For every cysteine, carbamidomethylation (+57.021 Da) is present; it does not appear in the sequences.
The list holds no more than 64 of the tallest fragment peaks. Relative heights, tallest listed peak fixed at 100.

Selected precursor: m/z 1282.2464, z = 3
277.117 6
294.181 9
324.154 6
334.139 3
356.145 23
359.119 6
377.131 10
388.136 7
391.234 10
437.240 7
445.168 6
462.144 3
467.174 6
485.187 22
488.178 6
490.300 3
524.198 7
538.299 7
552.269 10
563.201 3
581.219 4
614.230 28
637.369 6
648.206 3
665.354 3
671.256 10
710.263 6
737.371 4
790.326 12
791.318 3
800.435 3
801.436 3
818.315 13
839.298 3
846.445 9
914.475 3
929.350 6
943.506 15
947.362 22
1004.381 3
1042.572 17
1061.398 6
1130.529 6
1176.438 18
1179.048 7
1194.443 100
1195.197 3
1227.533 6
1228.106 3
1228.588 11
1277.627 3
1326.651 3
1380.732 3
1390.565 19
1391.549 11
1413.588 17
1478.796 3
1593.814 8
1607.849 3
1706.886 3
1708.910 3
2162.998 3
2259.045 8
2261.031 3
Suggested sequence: VPPPVFYNKPPEIDITCWDADPVPEEEEGFEGGD, 0.99
PTMs: only the fixed ones
Chemical formula: C174H246N38O59S
Theoretical neutral mass: 3843.7138 Da
Precursor mass error: +0.9 ppm
Matched intensity: 65%
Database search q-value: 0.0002
Protein match: Drebrin (Dbn1, Q9QXS6)
Location: 673-706
Organism: Mus musculus
Precursor neutral mass: 3843.717 Da
Assigned peaks: 277.12: FE internal, 294.18: b3, 324.15: PPE internal, 334.14: EGF internal, 356.15: PEE internal, 359.12: y4-H2O, 377.13: y4, 388.14: EEE internal, 391.23: b4, 437.24: PPEI internal, 462.14: CWD internal, 485.19: PEEE internal, 488.18: WDAD internal, 490.30: b5, 524.20: y5, 538.30: PPPVF internal, 552.27: PPEID internal, 581.22: y6, 614.23: PEEEE internal, 637.37: b6, 665.35: PPEIDI internal, 671.26: PEEEEG internal, 710.26: y7, 800.44: b7, 801.44: b7 isotope, 839.30: y8, 914.48: b8, 1042.57: b9, 1176.44: y11-H2O, 1194.44: y11, 1390.57: y13, 1478.80: b13, 1593.81: b14

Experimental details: The specimen is from Mus musculus. Experimental condition: material: whole brain lysate immunoprecipitate; treatment: control IgG IP; extract: gel plug in-gel tryptic digest. The peptides result from digestion with trypsin. MS/MS on Q Exactive Plus, fragmentation by HCD.